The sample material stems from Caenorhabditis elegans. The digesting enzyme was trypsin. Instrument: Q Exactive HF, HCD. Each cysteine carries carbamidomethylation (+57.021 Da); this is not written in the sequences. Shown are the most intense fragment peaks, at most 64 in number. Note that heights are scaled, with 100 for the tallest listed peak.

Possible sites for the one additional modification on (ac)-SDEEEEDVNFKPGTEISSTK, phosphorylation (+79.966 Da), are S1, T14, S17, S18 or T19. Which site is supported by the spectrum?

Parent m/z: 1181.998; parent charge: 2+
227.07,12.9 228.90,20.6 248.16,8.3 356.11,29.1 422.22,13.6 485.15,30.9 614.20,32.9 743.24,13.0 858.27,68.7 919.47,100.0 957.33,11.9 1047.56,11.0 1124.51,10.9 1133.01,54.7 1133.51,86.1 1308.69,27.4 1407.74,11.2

(ac)-S(ph)DEEEEDVNFKPGTEISSTK, modified at S1. For y9 at 919.47, y12 at 1308.69 and y13 at 1407.74, S1 gives a match and placement on T14 gives none. The observation of y4 at 422.22, y9 at 919.47 and y12 at 1308.69 is consistent with S1 and inconsistent with S17. S1 accounts for y4 at 422.22, y9 at 919.47 and y12 at 1308.69, which S18 cannot do.

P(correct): 99%
Peak assignments: 248.16 is y2; 422.22 is y4; 919.47 is y9; 1047.56 is y10; 1308.69 is y12; 1407.74 is y13; 227.07 is b2-H3PO4; 356.11 is b3-H3PO4; 485.15 is b4-H3PO4; 614.20 is b5-H3PO4; 743.24 is b6-H3PO4; 858.27 is b7-H3PO4; 957.33 is b8-H3PO4; 1133.01 is prec-H3PO4++; 1133.51 is prec-H3PO4++ iso1